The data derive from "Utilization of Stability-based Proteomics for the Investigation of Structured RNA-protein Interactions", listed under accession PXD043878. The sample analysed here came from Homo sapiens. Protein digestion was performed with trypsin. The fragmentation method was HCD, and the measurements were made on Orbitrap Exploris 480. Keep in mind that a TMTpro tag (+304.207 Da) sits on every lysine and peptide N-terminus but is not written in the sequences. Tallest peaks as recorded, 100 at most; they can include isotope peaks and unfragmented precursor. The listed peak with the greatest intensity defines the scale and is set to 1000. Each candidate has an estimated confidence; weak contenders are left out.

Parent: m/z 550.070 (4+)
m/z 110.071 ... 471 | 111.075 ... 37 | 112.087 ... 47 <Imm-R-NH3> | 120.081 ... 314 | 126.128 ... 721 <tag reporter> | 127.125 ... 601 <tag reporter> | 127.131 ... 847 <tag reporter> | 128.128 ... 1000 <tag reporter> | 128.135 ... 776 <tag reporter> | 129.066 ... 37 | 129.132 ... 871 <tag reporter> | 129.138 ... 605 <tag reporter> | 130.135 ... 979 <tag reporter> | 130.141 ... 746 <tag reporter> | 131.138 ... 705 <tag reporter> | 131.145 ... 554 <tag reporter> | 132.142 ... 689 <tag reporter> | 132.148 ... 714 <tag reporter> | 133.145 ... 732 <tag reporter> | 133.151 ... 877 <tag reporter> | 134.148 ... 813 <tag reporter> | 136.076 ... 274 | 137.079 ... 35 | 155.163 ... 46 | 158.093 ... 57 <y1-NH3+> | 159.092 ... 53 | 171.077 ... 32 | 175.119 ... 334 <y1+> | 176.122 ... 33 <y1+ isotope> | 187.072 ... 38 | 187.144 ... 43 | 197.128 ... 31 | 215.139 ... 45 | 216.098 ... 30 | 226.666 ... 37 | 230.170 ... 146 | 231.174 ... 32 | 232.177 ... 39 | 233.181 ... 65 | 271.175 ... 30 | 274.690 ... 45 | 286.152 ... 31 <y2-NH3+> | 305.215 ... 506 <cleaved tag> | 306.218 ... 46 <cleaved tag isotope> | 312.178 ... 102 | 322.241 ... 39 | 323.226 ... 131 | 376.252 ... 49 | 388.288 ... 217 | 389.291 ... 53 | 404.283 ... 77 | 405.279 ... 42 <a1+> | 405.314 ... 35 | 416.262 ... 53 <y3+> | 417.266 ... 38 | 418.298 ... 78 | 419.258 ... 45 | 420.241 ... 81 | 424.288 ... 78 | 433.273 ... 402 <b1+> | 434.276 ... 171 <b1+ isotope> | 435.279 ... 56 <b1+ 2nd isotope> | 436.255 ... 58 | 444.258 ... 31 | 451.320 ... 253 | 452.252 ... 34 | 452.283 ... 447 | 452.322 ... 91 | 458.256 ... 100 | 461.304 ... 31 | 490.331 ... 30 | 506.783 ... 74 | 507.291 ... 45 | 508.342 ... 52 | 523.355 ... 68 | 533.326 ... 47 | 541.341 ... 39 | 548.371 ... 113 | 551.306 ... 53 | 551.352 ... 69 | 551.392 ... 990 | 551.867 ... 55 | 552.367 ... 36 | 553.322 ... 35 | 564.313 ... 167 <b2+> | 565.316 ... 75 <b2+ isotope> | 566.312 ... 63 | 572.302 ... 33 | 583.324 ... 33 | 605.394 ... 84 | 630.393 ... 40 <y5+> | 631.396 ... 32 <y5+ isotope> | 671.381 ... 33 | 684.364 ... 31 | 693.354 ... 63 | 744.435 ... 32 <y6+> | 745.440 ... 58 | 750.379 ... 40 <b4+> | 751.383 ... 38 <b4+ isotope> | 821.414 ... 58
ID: QMADTGKLNTLLQR (confident, 99%)
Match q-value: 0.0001
Order not fixed by the main ion series: A3-D4, T5-L8, T10-L11, L12-Q13